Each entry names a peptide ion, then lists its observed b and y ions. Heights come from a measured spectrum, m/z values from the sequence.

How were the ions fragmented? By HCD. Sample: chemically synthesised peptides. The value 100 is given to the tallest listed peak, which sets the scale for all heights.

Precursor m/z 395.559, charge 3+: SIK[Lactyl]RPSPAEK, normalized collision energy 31
147.113	35	y1
201.123	25	b2
276.155	5	y2
279.174	7	b4++
314.669	1	y6++
347.193	3	y3
371.216	5	b6++
392.719	14	y7++
401.239	2	b3
419.743	2	b7++
444.245	7	y4
492.777	100	y8++
519.783	1	b9++
531.277	1	y5
549.319	15	y9++
557.341	1	b4
628.330	4	y6
654.393	1	b5
741.425	1	b6
909.515	2	b8
984.547	1	y8

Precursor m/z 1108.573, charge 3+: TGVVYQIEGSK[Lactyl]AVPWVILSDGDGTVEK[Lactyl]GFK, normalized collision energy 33
147.113	51	y1
258.145	28	b3
351.203	13	y3
357.213	22	b4
551.319	15	y4
680.361	17	y5
761.419	13	b7
937.499	14	y8
1034.515	17	b10
1109.547	100	y10
1136.597	15	b21++
1311.606	26	y12

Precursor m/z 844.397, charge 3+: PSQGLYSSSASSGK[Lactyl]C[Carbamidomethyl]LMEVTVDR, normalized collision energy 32
175.119	87	y1
185.092	8	b2
195.111	3	y3++
245.635	3	y4++
290.146	31	y2
295.169	1	y5++
313.151	19	b3
370.172	13	b4
389.214	28	y3
483.256	20	b5
490.262	81	y4
589.330	60	y5
646.320	22	b6
661.826	13	y10++
705.331	21	b14++
718.373	86	y6
733.352	5	b7
733.853	21	y12++
820.384	14	b8
841.888	2	b16++
849.413	100	y7
943.435	3	y17++
962.498	45	y8
978.453	8	b10
1065.485	12	b11
1110.020	5	y20++
1152.517	11	b12
1179.035	1	b22++
1209.538	9	b13
1322.644	2	y10
1379.666	2	y11

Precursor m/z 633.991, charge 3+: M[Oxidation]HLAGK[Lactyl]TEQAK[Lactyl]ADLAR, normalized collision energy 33
175.119	29	y1
246.156	10	y2
285.102	28	b2
359.240	41	y3
363.684	8	b6++
373.214	12	y6++
398.186	28	b3
408.732	3	y7++
414.208	14	b7++
469.223	21	b4
474.267	35	y4
478.729	6	b8++
526.244	11	b5
542.758	3	b9++
545.304	100	y5
578.277	3	b10++
726.360	42	b6
745.420	81	y6
816.457	92	y7
827.408	15	b7
944.516	48	y8
956.451	15	b8
1073.559	14	y9
1084.509	7	b9
1155.546	12	b10
1174.606	9	y10

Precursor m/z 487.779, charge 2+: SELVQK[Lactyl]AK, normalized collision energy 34
147.113	8	y1
217.082	100	b2
218.150	10	y2
273.666	1	y4++
323.200	2	y5++
330.166	24	b3
379.742	1	y6++
418.266	36	y3
546.325	50	y4
557.293	1	b5
645.393	66	y5
758.477	65	y6
887.520	2	y7

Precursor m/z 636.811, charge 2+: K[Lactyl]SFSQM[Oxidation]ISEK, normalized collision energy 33
147.113	65	y1
276.155	18	y2
288.155	77	b2
312.157	8	y5++
363.187	75	y3
399.179	6	b6++
435.224	41	b3
476.271	46	y4
493.237	5	y8++
522.256	7	b4
623.307	27	y5
650.314	8	b5
751.365	21	y6
797.350	11	b6
838.398	76	y7
985.466	100	y8
1072.498	85	y9

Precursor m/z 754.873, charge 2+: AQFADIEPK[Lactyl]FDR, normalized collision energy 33
175.119	40	y1
200.103	82	b2
290.146	4	y2
347.171	28	b3
418.208	4	b4
437.214	5	y3
533.235	4	b5
637.330	4	y4
734.383	100	y5
863.426	47	y6
976.510	50	y7
1091.537	58	y8
1162.574	61	y9
1309.642	78	y10

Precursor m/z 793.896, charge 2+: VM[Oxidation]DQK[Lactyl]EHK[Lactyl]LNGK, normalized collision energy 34
147.113	21	y1
204.134	80	y2
247.111	44	b2
318.177	100	y3
362.138	33	b3
431.261	58	y4
490.197	12	b4
549.301	5	y8++
578.769	3	b8++
613.330	19	y9++
631.377	63	y5
670.844	35	y10++
690.313	8	b5
692.332	3	b10++
744.362	40	y11++
768.436	81	y6
819.355	6	b6
897.479	59	y7
956.414	13	b7
1097.595	53	y8
1156.530	27	b8
1225.654	16	y9
1269.614	21	b9
1340.680	78	y10
1383.657	8	b10
1487.716	3	y11

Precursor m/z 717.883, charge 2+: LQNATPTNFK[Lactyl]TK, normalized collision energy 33
147.113	7	y1
242.150	47	b2
248.160	6	y2
356.193	19	b3
427.230	5	b4
448.277	14	y3
454.248	4	y7++
528.278	3	b5
595.345	9	y4
661.341	2	y11++
709.388	8	y5
810.436	4	y6
907.488	100	y7
1008.536	28	y8
1079.573	11	y9
1193.616	34	y10

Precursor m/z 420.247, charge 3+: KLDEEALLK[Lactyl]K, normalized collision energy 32
147.113	18	y1
230.660	7	y3++
242.186	5	b2
287.202	9	y4++
308.153	4	b5++
322.721	1	y5++
347.229	64	y2
357.213	9	b3
460.313	100	y3
486.256	21	b4
509.277	2	y8++
556.814	2	b9++
573.397	40	y4
615.298	25	b5
644.434	15	y5
686.336	57	b6
773.477	1	y6
799.420	12	b7
912.504	1	b8

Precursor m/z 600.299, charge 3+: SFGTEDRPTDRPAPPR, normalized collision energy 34
175.119	38	y1
235.108	31	b2
269.161	5	y5++
272.172	34	y2
292.129	9	b3
347.211	100	y6++
369.224	17	y3
393.177	3	b4
404.725	3	y7++
440.262	5	y4
455.249	1	y8++
503.775	33	y9++
537.314	92	y5
581.826	22	y10++
631.792	54	b11++
637.246	5	b6
693.415	7	y6
703.860	3	y12++
715.837	12	b13++
754.384	5	y13++
782.895	12	y14++
793.348	10	b7
812.889	10	b15++
1106.475	48	b10